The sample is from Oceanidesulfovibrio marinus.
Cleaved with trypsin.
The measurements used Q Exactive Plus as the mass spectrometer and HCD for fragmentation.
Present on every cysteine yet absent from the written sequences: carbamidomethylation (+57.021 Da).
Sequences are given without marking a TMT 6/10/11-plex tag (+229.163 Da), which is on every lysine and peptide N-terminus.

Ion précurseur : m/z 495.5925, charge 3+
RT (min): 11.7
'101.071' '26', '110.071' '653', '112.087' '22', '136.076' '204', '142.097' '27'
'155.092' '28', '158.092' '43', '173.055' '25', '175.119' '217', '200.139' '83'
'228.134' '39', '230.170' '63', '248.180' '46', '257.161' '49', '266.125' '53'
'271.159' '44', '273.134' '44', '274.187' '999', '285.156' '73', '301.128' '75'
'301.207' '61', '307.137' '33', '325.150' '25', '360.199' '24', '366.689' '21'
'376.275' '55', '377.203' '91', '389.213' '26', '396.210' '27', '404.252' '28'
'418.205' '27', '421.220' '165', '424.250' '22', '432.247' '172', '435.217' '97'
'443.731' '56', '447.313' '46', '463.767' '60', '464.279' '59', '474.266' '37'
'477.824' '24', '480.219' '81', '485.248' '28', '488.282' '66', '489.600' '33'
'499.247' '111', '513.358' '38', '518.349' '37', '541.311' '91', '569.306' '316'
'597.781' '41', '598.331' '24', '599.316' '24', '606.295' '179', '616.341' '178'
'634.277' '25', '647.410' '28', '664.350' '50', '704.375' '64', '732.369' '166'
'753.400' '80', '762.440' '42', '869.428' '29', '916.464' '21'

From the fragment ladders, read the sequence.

The precursor is at m/z 495.5925, its charge is 3+, and its neutral mass is 1483.756 Da.

Starting from water plus a proton (19.018), the y series reads from the C-terminus:
y1 175.119: +156.101 = R
y2 274.187: +99.068 = V
y3 389.213: +115.026 = D
y4 488.282: +99.069 = V
y5 616.341: +128.059 = Q
y6 753.400: +137.059 = H
y7 916.464: +163.064 = Y
Final y -> MH+: 568.30 = an unresolved gap

We read the b series from the N-terminus, starting from a proton (1.007):
b1 301.207: +300.200 = A with the terminal +229.16
b2 432.247: +131.040 = M
b3 569.306: +137.059 = H
b4 732.369: +163.063 = Y
b5 869.428: +137.059 = H

The matching sequence is AMHYHQVDVR, which has a calculated mass of 1483.756 Da.

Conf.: 99%
Explained peaks: 101.071: imm Q; 110.071: imm H; 112.087: imm R-NH3; 136.076: imm Y; 158.092: y1-NH3; 175.119: y1; 200.139: int(QV-CO); 228.134: int(QV); 230.170: whole tag; 257.161: y2-NH3; 266.125: int(HQ); 273.134: int(HY-CO); 274.187: y2; 285.156: b3 2+; 301.128: int(HY); 301.207: b1; 366.689: b4 2+; 377.203: y6 2+; 389.213: y3; 404.252: a2; 432.247: b2; 435.217: b5 2+; 480.219: int(HQVD); 488.282: y4; 499.247: b6 2+; 541.311: a3; 569.306: b3; 597.781: b8-NH3 2+; 598.331: y5-H2O; 599.316: y5-NH3; 606.295: b8 2+; 616.341: y5; 704.375: a4; 732.369: b4; 753.400: y6; 869.428: b5; 916.464: y7